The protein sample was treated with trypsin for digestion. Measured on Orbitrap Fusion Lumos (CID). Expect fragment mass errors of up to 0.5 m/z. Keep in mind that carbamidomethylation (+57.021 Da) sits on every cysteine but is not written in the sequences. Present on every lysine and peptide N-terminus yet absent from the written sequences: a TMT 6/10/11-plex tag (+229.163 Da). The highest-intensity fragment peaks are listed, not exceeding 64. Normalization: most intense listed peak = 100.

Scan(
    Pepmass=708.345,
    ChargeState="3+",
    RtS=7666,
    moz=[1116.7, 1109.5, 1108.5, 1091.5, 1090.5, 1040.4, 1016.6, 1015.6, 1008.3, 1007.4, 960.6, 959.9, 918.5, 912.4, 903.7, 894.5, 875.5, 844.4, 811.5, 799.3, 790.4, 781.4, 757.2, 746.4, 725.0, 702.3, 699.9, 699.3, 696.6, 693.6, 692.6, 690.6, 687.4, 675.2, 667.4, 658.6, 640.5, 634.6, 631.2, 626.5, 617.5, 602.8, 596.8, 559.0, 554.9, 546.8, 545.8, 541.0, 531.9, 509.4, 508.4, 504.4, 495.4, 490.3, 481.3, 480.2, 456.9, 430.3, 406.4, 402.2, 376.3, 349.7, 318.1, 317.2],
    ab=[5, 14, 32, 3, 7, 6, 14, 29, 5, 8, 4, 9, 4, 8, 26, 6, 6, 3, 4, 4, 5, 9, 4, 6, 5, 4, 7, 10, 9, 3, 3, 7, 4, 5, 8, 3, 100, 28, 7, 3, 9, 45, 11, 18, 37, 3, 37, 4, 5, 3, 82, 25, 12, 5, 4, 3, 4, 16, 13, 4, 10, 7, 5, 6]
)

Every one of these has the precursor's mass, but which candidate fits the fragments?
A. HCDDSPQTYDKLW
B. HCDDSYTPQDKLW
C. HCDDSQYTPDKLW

B = HCDDSYTPQDKLW. Counting the matched b and y ions gives 11 for A, 21 for B and 11 for C.

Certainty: 0.99
Fragment ions:
640.5,y8^2
508.4,y6^2
602.8,b11^3
554.9,b7^2
545.8,b7-18^2
1108.5,b7
1015.6,y6
903.7,b11^2
504.4,b6^2
559.0,y7^2
1109.5,b7 13C
1016.6,y6 13C
495.4,b6-18^2
959.9,b12^2
1007.4,b6
667.4,b9^2
725.0,b10^2
1008.3,b6 13C
1116.7,y7
918.5,y5
757.2,b4
844.4,b5